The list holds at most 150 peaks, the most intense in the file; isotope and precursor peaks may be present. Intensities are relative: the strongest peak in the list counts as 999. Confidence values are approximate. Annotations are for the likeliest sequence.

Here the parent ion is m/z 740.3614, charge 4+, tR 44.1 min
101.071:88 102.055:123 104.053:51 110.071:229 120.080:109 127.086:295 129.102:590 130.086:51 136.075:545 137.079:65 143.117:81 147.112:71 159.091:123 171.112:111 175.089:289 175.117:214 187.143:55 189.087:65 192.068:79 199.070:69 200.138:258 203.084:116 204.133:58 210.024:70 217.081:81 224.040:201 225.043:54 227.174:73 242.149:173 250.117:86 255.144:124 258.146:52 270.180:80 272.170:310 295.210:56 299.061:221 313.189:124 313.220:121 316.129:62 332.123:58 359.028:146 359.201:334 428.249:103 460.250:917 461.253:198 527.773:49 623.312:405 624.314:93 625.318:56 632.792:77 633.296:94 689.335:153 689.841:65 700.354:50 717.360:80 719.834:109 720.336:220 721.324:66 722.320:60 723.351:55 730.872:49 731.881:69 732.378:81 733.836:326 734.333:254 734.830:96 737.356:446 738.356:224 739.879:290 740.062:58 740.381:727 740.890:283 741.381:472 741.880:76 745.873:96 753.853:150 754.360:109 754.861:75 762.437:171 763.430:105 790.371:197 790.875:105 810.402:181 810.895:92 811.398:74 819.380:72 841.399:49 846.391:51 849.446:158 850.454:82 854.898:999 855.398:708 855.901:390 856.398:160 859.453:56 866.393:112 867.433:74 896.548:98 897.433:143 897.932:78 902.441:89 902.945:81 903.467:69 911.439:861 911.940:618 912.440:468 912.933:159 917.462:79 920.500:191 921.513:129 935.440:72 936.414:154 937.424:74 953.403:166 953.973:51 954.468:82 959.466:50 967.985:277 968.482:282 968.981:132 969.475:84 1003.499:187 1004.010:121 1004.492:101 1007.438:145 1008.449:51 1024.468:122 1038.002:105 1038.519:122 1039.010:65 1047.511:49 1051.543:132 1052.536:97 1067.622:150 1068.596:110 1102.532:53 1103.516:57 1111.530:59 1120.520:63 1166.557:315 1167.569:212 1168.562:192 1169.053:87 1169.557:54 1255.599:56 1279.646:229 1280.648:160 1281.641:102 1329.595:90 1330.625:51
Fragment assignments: 101.071 immonium Q; 102.055 immonium E; 104.053 immonium M; 110.071 immonium H; 136.075 immonium Y; 137.079 immonium Y M+1; 175.089 a2; 175.117 y1; 189.087 int(TS); 199.070 int(SE-H2O); 203.084 b2; 217.081 int(SE); 227.174 int(LI); 255.144 y2-NH3; 272.170 y2; 332.123 b3; 359.201 y3; 460.250 y4; 461.253 y4 M+1; 623.312 y5; 624.314 y5 M+1; 625.318 y5 M+2; 689.841 y23 4+; 720.336 y6-NH3; 733.836 b12 2+; 734.333 b12 2+ M+1; 734.830 b12 2+ M+2; 737.356 y6; 738.356 y6 M+1; 790.371 b13 2+; 790.875 b13 2+ M+1; 846.391 b14-NH3 2+; 854.898 b14 2+; 855.398 b14 2+ M+1; 855.901 b14 2+ M+2; 856.398 b14 2+ M+3; 866.393 y7; 902.441 b15-H2O 2+; 902.945 b15-H2O 2+ M+1; 911.439 b15 2+; 911.940 b15 2+ M+1; 912.440 b15 2+ M+2; 935.440 y16-H2O 2+; 936.414 y8-NH3; 937.424 y8-NH3 M+1; 959.466 b16-NH3 2+; 967.985 b16 2+; 968.482 b16 2+ M+1; 968.981 b16 2+ M+2; 969.475 b16 2+ M+3; 1003.499 b17 2+; 1007.438 y9-NH3; 1008.449 y9-NH3 M+1; 1024.468 y9; 1038.002 b18-H2O 2+; 1038.519 b18-NH3 2+; 1102.532 b19-H2O 2+; 1111.530 b19 2+; 1120.520 y10-NH3; 1329.595 b11
Top candidate: AMEQEVVRQEEHIELIASENYTSPR
Confidence in the match: almost certain
Calculated mass: 2957.4189 Da; Precursor mass error: -0.8 ppm; Cleavages seen: 16 of 24; Precursor neutral mass: 2957.416 Da

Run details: Proteins were subjected to digestion with trypsin. Analysis was carried out on Q Exactive HF.